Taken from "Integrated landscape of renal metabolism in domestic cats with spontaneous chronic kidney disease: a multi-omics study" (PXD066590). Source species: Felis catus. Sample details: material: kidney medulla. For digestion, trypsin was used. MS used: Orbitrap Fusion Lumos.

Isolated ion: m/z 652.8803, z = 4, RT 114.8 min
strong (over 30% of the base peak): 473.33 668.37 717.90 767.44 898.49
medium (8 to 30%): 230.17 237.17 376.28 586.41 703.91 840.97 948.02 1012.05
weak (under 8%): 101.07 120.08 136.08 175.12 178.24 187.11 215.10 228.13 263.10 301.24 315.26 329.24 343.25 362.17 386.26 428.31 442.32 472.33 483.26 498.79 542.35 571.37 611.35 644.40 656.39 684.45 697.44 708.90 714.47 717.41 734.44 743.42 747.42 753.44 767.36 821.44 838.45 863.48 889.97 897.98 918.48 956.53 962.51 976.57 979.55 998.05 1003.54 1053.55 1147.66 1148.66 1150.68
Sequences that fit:
1. (+229.16)-VVNNSPRPQNVVFDVQIPK(+229.16), 0.99
Elemental formula: C112[13C]8H196N30[15N]2O32 | Calculated mass: 2607.4903 Da | Precursor mass error: +0.7 ppm | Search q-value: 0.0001 | Taxon: Felis catus | Measured neutral mass: 2607.492 Da
Assignments:
898.49 b14^2
473.33 y2
767.44 b12^2
717.90 b11^2
668.37 b10^2
376.28 y1
230.17 tag ion
948.02 b15^2
1012.05 b16^2
237.17 y2^2
840.97 b13^2
586.41 y3
120.08 Imm-F
329.24 b1
611.35 b9^2
714.47 y4
263.10 int(FD)
301.24 a1
101.07 Imm-Q
228.13 int(VQ)
979.55 b7-NH3
187.11 int(DV-CO)
697.44 y4-NH3
656.39 b4
889.97 b14-NH3^2
743.42 b5
1003.54 b16-NH3^2
215.10 int(DV)
362.17 int(VFD)
428.31 b2
498.79 b7^2
708.90 b11-H2O^2
542.35 b3